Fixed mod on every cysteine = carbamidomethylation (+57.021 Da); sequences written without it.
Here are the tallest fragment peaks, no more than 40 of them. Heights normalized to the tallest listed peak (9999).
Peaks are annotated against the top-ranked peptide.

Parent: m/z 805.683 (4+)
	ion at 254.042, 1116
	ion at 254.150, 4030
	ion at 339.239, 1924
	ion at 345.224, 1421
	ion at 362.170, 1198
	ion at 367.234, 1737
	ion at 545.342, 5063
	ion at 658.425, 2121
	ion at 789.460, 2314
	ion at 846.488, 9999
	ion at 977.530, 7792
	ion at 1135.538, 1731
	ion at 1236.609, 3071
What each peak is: y3 +GLR 345.224, y5 +SL 545.342, y6 +I 658.425, y7 +M 789.460, y8 +G 846.488, y9 +M 977.530, internal-PVG 254.150, internal-PVGI 367.234
Peptide call: VLKDQATTSDNLFIAPVGISTAMGMISLGLR 60%
Measured neutral mass: 3218.703 Da

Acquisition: Proteins were subjected to digestion with trypsin. What were the spectra measured on? Q Exactive Plus.